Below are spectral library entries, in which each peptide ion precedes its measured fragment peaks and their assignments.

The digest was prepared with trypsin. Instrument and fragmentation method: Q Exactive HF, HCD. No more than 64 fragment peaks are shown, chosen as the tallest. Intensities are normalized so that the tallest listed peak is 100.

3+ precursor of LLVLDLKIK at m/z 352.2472
84.082   7 imm K-17
86.097   100 imm L/I
120.081   2
129.103   20 y1-18
130.087   2 y1-17
147.113   4 y1
185.165   32 internal LV-28
194.650   3 y3^2
199.181   23 a2
201.124   1 internal LD-28
213.160   11 internal LV
227.176   8 b2
229.118   2 internal LD
242.187   5 y2-18
257.198   1
275.208   7
303.188   2
326.245   3 b3
342.203   8 internal LDL
365.248   2 y6^2
388.292   6 y3
455.287   2
503.320   7
616.404   14 y5
729.488   14 y6
828.556   1 y7
Estimated confidence: probable, 95%

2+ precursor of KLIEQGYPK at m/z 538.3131
84.045   10 imm E-18
84.082   85 imm K-17
86.097   65 imm L/I
89.072   4
101.072   8 imm Q
101.108   8 a1
102.056   11 imm E
110.072   65
115.087   4
120.081   10
129.066   5
129.103   100 y1-18
130.087   12 y1-17
136.076   17 imm Y
136.087   4
138.067   5
143.118   5
147.113   23 y1
156.077   27
166.061   9
171.113   4
173.093   4
173.129   12
175.119   14
181.109   14
183.113   4
185.165   6
187.145   6
192.077   16
195.088   8
197.129   7
197.165   8
199.181   3
200.103   5
201.124   7
209.104   35
213.099   20
215.139   6
221.103   4
225.160   4 b2-17
226.119   6
226.155   8 y2-18
242.187   5 b2
243.134   4
244.166   35 y2
258.109   5
285.102   5
308.172   15
310.213   3
312.168   10
324.146   4
342.124   3
421.199   7
453.238   4
455.209   6
563.286   4
584.296   4
587.356   4
621.373   10
721.356   6 y6
832.459   5 b7
834.438   14 y7
867.428   8
947.521   10 y8
Estimated confidence: confident, 99%

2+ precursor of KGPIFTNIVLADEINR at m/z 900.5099
127.087   13 internal GP-28
129.103   73
130.087   19
136.076   69
147.113   32
155.082   31 internal GP
159.092   24
169.098   15 b2-17
171.113   13
175.120   64 y1
183.150   40 internal PI-28
185.129   14 internal LA
185.165   13 internal IV-28
187.145   14
197.129   18
201.124   22
204.135   14
211.145   31 internal PI
213.160   16 internal IV
215.140   29 internal EI-28
216.099   17 internal TN
226.119   20
228.135   16 internal NI
229.119   15
240.171   16
243.135   31 internal EI
244.094   16
268.166   29 internal GPI
291.167   14
346.142   13
351.240   27
357.177   13 internal EIN
358.214   18 internal PIF
368.267   22 a4
396.262   23 b4
402.246   21 y3
415.235   14 internal GPIF
515.337   19 a5
531.291   77 y4
543.331   24 b5
646.320   19 y5
656.325   22
717.355   43 y6
756.400   13
830.439   63 y7
843.511   31 a8
871.509   17 b8
891.506   17 parent-18^2
892.003   35 parent-17^2
929.508   100 y8
939.514   15
940.519   16
970.575   14 b9
972.552   25
1042.593   41 y9
1085.634   17
1156.636   55 y10
1188.544   16
1200.665   24
1257.685   94 y11
1271.703   26
1404.754   78 y12
1671.911   18 y15
1672.920   24 y15 13C
Estimated confidence: confident, 99%

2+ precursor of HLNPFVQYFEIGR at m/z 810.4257
117.103   6
120.081   43 imm F
129.103   25
130.087   9
136.076   30 imm Y
138.067   7
143.118   8 internal IG-28
147.113   16
155.082   6
159.077   6
159.092   12
169.098   6
169.134   8
171.113   7 internal IG
173.129   7
175.120   22 y1
178.135   12
183.113   7
183.150   6
185.129   6
185.166   9
187.145   6
197.129   6
199.181   7
200.140   6 internal LN-28
201.124   14
207.114   5
211.108   8
212.103   7 internal NP
213.160   6
215.140   8
217.134   6 internal PF-28
223.156   86 a2
226.119   6
228.135   22 internal LN
229.119   6
232.141   7 y2
242.151   5
244.166   5
245.129   7 internal PF
250.167   13
251.151   94 b2
345.225   9 y3
347.184   92 b3-18
348.167   10 b3-17
365.195   18 b3
484.166   6
621.339   6 y5
727.390   5
784.402   11 y6
879.450   8
901.410   6
912.459   19 y7
936.484   7
992.535   9
1000.483   7
1011.529   13 y8
1158.601   9 y9
1255.652   100 y10
1263.690   5
1352.669   8 y11-17
1369.696   83 y11
1482.779   18 y12
1493.747   6
Estimated confidence: confident, 99%

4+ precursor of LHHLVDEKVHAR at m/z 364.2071
110.072   100 imm H
115.087   4
129.103   77
136.076   4
138.067   4
158.093   4 y1-17
166.061   8
173.129   5
175.119   40 y1
178.134   6
185.165   21 internal LV-28
192.112   32 y3^2
195.088   5
197.165   4
202.109   5
209.103   7 internal HA
213.160   4 internal LV
223.156   20 a2
226.119   16
234.124   7
237.153   4
244.130   10
246.157   33 y2
247.131   6 internal HH-28
248.654   8
251.047   6
251.151   51 b2
252.051   9
258.099   18
275.126   28 internal HH
286.688   9
303.121   9
303.176   4
304.187   6
312.701   20
323.136   6
348.178   5
350.219   5 internal HLV
366.190   7 y3-17
370.198   24 b3-18
370.217   15 y6^2
383.216   92 y3
388.210   56 b3
401.893   9 y10^3
416.204   11
418.723   5 y7-18^2
427.729   26 y7^2
447.579   13 y11^3
465.245   6 internal HLVD
472.241   4 internal VDEK
477.264   11 y8^2
487.278   5 internal HHLV
496.300   58
501.294   8 b4
533.804   6 y9^2
580.273   6
602.301   5
602.834   6
624.395   12
708.369   4
717.331   6
739.419   9 y6
854.448   13 y7
953.519   5 y8
Estimated confidence: confident, 99%